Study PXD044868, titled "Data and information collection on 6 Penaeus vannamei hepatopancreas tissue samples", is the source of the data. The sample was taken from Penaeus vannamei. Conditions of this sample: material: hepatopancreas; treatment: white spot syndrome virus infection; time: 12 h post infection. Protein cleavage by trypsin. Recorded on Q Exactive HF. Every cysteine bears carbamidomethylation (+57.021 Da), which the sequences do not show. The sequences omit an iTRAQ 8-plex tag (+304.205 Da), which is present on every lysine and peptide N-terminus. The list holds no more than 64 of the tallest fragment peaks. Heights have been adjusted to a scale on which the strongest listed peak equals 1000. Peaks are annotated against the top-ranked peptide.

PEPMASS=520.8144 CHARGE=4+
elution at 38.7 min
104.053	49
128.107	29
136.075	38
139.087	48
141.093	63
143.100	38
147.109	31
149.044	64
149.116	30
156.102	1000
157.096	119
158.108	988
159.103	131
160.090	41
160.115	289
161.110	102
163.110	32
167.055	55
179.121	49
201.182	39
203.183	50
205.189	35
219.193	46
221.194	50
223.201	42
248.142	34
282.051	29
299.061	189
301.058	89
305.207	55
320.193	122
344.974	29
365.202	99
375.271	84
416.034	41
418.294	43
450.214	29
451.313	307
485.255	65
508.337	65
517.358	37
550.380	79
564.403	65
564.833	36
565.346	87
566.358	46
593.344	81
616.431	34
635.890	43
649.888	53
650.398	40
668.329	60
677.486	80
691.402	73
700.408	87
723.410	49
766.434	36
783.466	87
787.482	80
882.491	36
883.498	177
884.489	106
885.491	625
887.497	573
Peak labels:
104.053 → imm(M)
451.313 → y1+
550.380 → y2+
564.833 → b8++
593.344 → b9++
649.888 → b10++
691.402 → b11-H2O++
700.408 → b11++
Match: SIGVVRPDGITMVK - fairly high, 90%
Chemical formula: C78[13C]14H162N24[15N]2O25S | Error: -2.4 ppm | Matched intensity: 10% | From protein: Alpha-mannosidase (C7M84_021358, A0A3R7QZR3) | Species: Penaeus vannamei | Measured neutral mass: 2079.228 Da | Order not fixed by the main ion series: S1-D8